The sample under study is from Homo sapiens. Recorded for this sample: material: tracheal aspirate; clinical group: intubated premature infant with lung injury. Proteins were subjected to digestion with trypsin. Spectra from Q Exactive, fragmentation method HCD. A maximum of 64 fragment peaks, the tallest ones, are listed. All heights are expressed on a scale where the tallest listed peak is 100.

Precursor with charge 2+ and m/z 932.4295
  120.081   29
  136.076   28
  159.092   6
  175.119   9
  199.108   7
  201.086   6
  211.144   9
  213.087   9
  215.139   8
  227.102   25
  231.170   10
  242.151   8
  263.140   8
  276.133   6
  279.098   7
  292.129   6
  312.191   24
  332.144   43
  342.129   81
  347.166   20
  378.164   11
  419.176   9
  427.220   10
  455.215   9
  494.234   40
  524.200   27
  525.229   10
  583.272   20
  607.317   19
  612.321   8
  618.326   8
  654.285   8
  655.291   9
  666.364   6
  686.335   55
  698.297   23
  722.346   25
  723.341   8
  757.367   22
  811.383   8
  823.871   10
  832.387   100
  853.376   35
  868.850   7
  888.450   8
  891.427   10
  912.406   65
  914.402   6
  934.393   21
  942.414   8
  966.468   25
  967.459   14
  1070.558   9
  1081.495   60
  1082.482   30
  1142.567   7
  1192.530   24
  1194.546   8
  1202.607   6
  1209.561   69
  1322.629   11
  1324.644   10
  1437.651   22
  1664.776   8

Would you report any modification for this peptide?
Modifications to report: none.

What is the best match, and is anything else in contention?
EAPEDIQDLMDIFGDR
How sure: 0.99

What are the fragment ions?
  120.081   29 immonium F
  136.076   28 ?
  159.092   6 ?
  175.119   9 y1
  199.108   7 int. PE-CO
  201.086   6 b2
  211.144   9 ?
  213.087   9 ?
  215.139   8 ?
  227.102   25 int. PE
  231.170   10 ?
  242.151   8 int. IQ
  263.140   8 ?
  276.133   6 ?
  279.098   7 ?
  292.129   6 ?
  312.191   24 ?
  332.144   43 ?
  342.129   81 int. PED
  347.166   20 y3
  378.164   11 ?
  419.176   9 ?
  427.220   10 ?
  455.215   9 int. PEDI
  494.234   40 y4
  524.200   27 b5-H2O
  525.229   10 ?
  583.272   20 int. PEDIQ
  607.317   19 y5
  612.321   8 ?
  618.326   8 ?
  654.285   8 ?
  655.291   9 b6
  666.364   6 ?
  686.335   55 ?
  698.297   23 int. PEDIQD
  722.346   25 y6
  723.341   8 ?
  757.367   22 ?
  811.383   8 ?
  823.871   10 y14-NH3++
  832.387   100 y14++
  853.376   35 y7
  868.850   7 ?
  888.450   8 ?
  891.427   10 ?
  912.406   65 ?
  914.402   6 ?
  934.393   21 ?
  942.414   8 ?
  966.468   25 y8
  967.459   14 ?
  1070.558   9 ?
  1081.495   60 y9
  1082.482   30 ?
  1142.567   7 ?
  1192.530   24 y10-NH3
  1194.546   8 ?
  1202.607   6 ?
  1209.561   69 y10
  1322.629   11 y11
  1324.644   10 ?
  1437.651   22 y12
  1664.776   8 ?

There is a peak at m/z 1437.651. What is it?
The peak at m/z 1437.651 is the ion y12, which here means the last 12 residues (DIQDLMDIFGDR), charge 1+.

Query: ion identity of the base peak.
m/z 832.387 is y14++: the last 14 residues (PEDIQDLMDIFGDR), charge 2+.